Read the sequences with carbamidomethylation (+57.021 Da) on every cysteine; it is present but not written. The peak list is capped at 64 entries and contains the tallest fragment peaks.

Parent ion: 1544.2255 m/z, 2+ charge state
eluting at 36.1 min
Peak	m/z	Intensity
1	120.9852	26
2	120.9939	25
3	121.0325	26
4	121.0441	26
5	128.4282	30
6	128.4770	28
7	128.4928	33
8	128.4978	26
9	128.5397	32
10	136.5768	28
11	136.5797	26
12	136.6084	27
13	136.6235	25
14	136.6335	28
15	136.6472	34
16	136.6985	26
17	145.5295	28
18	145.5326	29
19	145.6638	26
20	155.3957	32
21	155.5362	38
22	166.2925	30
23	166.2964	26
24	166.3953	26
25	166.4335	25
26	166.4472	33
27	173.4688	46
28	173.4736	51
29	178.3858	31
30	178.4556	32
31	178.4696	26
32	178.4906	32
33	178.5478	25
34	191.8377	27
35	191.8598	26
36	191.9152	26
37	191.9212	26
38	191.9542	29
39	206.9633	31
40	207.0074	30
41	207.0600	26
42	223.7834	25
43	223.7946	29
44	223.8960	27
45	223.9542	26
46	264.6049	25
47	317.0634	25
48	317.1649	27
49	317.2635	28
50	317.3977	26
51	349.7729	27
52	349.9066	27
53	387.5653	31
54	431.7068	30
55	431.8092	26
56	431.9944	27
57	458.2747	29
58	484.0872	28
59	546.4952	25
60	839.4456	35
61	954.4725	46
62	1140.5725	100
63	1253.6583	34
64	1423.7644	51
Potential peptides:
#1 GYVTADENEAEDQEIGLISVDSFFSPVR 60%
#2 none of these 40%
Precursor neutral mass: 3086.436 Da
Matched peaks:
y4	458.2747
y7	839.4456
y8	954.4725
y10	1140.5725
y11	1253.6583
y13	1423.7644

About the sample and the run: The sample derives from Candidatus Kuenenia stuttgartensis. Experimental condition: run type: fraction series; strain: CSTR1; material: cell extract; extract: size exclusion fraction F3 (0.5 mL); fraction: F3. Peptides were generated by digestion with trypsin. Spectra were recorded on Orbitrap Fusion using HCD fragmentation.